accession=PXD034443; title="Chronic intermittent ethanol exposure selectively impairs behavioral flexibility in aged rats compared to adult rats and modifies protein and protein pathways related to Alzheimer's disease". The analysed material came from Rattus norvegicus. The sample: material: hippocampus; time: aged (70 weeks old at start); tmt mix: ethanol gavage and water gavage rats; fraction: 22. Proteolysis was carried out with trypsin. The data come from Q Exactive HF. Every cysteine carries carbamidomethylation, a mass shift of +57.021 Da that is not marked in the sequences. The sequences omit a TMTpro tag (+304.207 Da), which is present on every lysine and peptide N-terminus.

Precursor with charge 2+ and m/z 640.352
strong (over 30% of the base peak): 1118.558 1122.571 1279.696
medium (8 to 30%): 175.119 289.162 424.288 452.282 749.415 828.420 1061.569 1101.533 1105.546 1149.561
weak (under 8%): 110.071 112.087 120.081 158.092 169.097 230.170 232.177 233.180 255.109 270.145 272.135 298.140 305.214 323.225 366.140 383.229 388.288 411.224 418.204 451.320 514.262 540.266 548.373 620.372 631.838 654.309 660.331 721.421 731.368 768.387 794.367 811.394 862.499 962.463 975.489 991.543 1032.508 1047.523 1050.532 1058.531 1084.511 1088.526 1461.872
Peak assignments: 1279.696: parent, 828.420: y7, 452.282: b1, 289.162: y2, 749.415: b4, 175.119: y1, 424.288: a1, 811.394: y7-NH3, 298.140: int. PAE, 305.214: whole tag, 272.135: y2-NH3, 862.499: b5, 620.372: b3, 540.266: int. PAELE, 411.224: int. PAEL, 991.543: b6, 158.092: y1-NH3, 721.421: a4, 112.087: imm R-NH3, 654.309: int. PAELEN, 731.368: y6, 120.081: imm F, 660.331: y5, 631.838: parent-NH3++, 514.262: y4-NH3, 418.204: y3
Best hit: FPAELENR
Confidence: 99%
PTMs: only the fixed ones; Share of listed intensity explained: 44%; Cleavages seen: 7 of 7; Species: Rattus norvegicus; Observed mass: 1278.689 Da; Stretches of unproven order: none